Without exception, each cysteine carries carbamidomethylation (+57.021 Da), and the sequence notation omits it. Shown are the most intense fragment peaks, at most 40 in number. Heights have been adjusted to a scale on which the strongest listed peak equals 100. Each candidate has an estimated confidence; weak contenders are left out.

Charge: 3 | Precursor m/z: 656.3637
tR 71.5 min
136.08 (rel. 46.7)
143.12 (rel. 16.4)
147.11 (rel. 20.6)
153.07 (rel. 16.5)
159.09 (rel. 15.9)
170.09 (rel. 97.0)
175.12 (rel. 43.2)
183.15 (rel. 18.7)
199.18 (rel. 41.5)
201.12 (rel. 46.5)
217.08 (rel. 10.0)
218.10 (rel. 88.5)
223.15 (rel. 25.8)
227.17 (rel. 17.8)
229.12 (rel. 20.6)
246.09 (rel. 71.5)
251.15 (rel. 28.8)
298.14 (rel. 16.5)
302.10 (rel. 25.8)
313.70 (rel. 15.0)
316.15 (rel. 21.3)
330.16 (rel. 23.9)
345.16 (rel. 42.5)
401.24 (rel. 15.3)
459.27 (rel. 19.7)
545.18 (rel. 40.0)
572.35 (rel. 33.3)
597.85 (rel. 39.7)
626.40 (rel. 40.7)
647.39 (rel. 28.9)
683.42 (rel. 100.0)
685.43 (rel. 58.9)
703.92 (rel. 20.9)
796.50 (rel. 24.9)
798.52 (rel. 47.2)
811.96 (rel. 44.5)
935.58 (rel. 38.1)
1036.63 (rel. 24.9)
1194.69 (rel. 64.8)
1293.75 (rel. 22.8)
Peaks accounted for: none made
Peptide call: unidentified
Neutral mass: 1966.069 Da

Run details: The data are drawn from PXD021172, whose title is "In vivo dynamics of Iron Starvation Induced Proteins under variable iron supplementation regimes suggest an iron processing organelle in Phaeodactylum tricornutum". The sample material stems from Phaeodactylum tricornutum. Sample details: material: cells. The digesting enzyme was trypsin. The instrument used was Q Exactive Plus.